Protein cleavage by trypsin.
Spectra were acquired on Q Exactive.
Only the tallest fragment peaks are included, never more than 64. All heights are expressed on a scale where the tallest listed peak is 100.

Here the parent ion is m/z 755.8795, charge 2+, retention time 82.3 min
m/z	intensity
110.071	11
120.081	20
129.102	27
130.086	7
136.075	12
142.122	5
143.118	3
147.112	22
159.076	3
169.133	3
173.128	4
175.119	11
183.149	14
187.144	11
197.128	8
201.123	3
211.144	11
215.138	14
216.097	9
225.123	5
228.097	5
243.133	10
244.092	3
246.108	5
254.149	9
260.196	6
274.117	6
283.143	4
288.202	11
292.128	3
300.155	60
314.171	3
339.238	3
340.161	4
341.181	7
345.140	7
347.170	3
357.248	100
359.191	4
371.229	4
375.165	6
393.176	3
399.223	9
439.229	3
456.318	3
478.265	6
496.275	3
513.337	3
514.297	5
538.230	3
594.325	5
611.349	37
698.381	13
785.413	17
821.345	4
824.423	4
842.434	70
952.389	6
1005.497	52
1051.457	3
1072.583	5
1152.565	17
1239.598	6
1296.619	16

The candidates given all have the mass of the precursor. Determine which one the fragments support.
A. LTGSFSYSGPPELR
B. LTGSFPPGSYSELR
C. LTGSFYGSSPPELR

C, which is LTGSFYGSSPPELR. Matched fragment ions of the b and y series: 10 for A, 8 for B and 13 for C.

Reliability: secure
Marked peaks: {"842.434": "y8+", "1005.497": "y9+", "611.349": "y5+", "120.081": "F immonium", "785.413": "y7+", "1152.565": "y10+", "1296.619": "y12+", "215.138": "b2+", "698.381": "y6+", "136.075": "Y immonium", "187.144": "a2+", "288.202": "y2+", "175.119": "y1+", "243.133": "int EL", "254.149": "b3-H2O+", "197.128": "b2-H2O+", "341.181": "b4-H2O+", "274.117": "int GSF-H2O", "1239.598": "y11+", "228.097": "int TGS-H2O", "594.325": "y5-NH3+", "225.123": "int EL-H2O", "514.297": "y4+", "246.108": "int TGS", "359.191": "b4+", "824.423": "y8-H2O+", "159.076": "int TG", "292.128": "int GSF", "393.176": "int TGSF"}